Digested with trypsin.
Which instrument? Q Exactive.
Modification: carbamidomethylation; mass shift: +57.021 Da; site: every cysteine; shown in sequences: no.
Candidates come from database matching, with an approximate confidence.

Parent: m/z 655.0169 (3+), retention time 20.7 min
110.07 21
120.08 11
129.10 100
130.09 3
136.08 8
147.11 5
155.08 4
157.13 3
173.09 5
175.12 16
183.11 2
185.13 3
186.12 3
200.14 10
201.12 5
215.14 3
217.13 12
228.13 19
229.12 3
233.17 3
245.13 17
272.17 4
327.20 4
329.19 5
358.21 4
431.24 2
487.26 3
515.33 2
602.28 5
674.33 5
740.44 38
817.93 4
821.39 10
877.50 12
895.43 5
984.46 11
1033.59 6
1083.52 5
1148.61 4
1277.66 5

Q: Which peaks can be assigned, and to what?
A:
110.07  H immonium
120.08  F immonium
173.09  a2
175.12  y1
358.21  PFI internal
487.26  PFIE internal
515.33  y4
602.28  PFIED internal
740.44  y6
817.93  y14^2
877.50  y7
1033.59  y9
1148.61  y10
1277.66  y11

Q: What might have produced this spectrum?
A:
* EAKPFIEDGVHPQNLIR (prob. 0.99)
Looks chimeric with: INVYFNEAAGGR [z=2] - b2 228.13, b3 327.20, y5 431.24, y7 674.33, y8 821.39, y9 984.46, y10 1083.52